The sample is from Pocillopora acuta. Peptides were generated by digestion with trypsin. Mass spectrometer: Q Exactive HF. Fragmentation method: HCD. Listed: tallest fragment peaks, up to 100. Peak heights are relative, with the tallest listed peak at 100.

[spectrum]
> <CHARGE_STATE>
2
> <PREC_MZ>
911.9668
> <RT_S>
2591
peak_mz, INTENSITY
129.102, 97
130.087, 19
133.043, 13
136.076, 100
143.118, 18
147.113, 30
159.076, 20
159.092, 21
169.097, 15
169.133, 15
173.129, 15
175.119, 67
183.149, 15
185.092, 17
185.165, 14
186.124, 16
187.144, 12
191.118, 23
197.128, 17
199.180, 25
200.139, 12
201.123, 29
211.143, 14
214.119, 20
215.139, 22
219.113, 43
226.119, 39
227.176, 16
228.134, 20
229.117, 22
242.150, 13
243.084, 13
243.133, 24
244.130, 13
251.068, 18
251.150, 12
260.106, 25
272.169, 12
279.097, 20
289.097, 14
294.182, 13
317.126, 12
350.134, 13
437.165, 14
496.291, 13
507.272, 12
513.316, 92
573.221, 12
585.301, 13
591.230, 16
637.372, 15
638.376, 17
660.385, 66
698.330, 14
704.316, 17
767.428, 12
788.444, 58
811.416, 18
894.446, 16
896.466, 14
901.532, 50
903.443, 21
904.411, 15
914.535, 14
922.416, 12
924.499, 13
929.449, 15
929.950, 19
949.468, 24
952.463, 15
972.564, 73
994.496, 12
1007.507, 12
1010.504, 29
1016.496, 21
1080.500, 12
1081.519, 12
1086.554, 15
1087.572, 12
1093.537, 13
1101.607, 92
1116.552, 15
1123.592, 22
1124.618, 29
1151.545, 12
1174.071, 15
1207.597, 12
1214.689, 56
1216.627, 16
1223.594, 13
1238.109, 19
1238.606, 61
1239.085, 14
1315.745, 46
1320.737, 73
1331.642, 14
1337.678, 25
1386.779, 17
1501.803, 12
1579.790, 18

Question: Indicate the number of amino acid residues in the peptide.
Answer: The peptide is 16 residues long.

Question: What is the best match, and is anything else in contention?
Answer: SAYDATLEALQFPQIR, 99%

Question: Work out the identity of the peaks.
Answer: imm. Y at 136.076 | b2 at 159.076 | y1 at 175.119 | internal AYD at 350.134 | b4 at 437.165 | y4-NH3 at 496.291 | y4 at 513.316 | y5 at 660.385 | y6 at 788.444 | y7 at 901.532 | b9-H2O at 904.411 | b9 at 922.416 | y8 at 972.564 | y9 at 1101.607 | y10 at 1214.689 | y11 at 1315.745 | y12 at 1386.779 | y13 at 1501.803

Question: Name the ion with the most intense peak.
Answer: The ion imm. Y gives the peak at m/z 136.076; it corresponds to the immonium ion of tyrosine.

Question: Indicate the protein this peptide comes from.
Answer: ATP-citrate synthase (pdam_00016812, A0A3M6TEK6, Pocillopora damicornis), residues 569 to 584 (shared; other genes: 1).